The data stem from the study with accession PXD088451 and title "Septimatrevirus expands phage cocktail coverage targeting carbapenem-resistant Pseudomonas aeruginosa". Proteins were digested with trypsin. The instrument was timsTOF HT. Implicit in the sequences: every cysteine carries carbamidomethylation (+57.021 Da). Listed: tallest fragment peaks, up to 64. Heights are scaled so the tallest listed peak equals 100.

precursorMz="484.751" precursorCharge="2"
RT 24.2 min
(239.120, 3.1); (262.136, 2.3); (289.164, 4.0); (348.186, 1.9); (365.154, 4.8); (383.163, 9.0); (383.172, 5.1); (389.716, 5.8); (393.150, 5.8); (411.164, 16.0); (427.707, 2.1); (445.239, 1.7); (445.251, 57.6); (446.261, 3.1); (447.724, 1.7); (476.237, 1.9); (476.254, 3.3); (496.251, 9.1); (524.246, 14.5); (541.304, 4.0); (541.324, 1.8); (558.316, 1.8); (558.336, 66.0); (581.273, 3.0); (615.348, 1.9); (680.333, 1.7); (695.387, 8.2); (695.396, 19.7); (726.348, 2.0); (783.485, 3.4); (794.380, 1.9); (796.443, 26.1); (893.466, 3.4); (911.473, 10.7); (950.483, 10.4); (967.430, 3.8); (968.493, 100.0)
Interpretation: GDTHIGVNR [very high, 99%]
Intensity explained: 84%; Bond coverage: 8 of 8; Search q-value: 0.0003; Order not fixed by the main ion series: none
Explained peaks:
(239.120, 3.1) [?]; (262.136, 2.3) [?]; (289.164, 4.0) [y2]; (348.186, 1.9) [?]; (365.154, 4.8) [?]; (383.163, 9.0) [?]; (383.172, 5.1) [?]; (389.716, 5.8) [y7-H2O(2+)]; (393.150, 5.8) [b4-H2O]; (411.164, 16.0) [b4]; (427.707, 2.1) [?]; (445.239, 1.7) [?]; (445.251, 57.6) [y4]; (446.261, 3.1) [?]; (447.724, 1.7) [y8-NH3(2+)]; (476.237, 1.9) [parent-NH3(2+)]; (476.254, 3.3) [?]; (496.251, 9.1) [a5]; (524.246, 14.5) [b5]; (541.304, 4.0) [y5-NH3]; (541.324, 1.8) [?]; (558.316, 1.8) [?]; (558.336, 66.0) [y5]; (581.273, 3.0) [b6]; (615.348, 1.9) [?]; (680.333, 1.7) [b7]; (695.387, 8.2) [?]; (695.396, 19.7) [y6]; (726.348, 2.0) [?]; (783.485, 3.4) [?]; (794.380, 1.9) [b8]; (796.443, 26.1) [y7]; (893.466, 3.4) [y8-H2O]; (911.473, 10.7) [y8]; (950.483, 10.4) [?]; (967.430, 3.8) [?]; (968.493, 100.0) [parent]